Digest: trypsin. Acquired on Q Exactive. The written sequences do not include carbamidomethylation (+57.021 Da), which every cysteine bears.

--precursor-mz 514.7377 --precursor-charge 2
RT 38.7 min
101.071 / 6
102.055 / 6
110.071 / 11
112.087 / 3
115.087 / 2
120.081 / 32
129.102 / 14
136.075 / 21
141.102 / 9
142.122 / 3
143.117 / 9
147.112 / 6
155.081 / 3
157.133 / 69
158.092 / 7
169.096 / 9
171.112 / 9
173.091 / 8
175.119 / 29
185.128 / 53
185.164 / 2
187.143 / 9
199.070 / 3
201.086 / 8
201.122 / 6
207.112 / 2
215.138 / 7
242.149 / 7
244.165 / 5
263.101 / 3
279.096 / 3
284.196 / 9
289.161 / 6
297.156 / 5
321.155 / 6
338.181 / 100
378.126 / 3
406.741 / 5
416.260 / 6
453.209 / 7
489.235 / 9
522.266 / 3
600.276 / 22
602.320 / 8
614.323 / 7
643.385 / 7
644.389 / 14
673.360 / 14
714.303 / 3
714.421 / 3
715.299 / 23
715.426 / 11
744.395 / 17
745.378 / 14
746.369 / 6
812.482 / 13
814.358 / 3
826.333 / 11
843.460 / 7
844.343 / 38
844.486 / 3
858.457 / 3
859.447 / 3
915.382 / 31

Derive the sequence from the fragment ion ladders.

Converting the precursor at m/z 514.7377 (2+) to neutral mass gives 1027.461 Da.

The y ions, taken from the C-terminus, build up from water plus a proton (19.018):
y1 175.119: +156.101 = R
y2 338.181: +163.062 = Y
y3 453.209: +115.028 = D
y4 600.276: +147.067 = F
y5 715.299: +115.023 = D
y6 844.343: +129.044 = E
y7 915.382: +71.039 = A
Taking the last y ion from MH+ leaves 113.09 = L/I

For the matched peptide, LAEDFDYR, the calculated mass is 1027.461 Da. The ladders do not distinguish L from I.

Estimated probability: 0.99
Identified fragments:
m/z 338.181: y2
m/z 157.133: a2
m/z 185.128: b2
m/z 844.343: y6
m/z 120.081: immonium F
m/z 915.382: y7
m/z 175.119: y1
m/z 715.299: y5
m/z 600.276: y4
m/z 136.075: immonium Y
m/z 826.333: y6-H2O
m/z 201.086: int AE
m/z 173.091: int AE-CO
m/z 158.092: y1-NH3
m/z 453.209: y3
m/z 321.155: y2-NH3
m/z 102.055: immonium E
m/z 263.101: int DF
m/z 279.096: int DY
m/z 112.087: immonium R-NH3
m/z 378.126: int DFD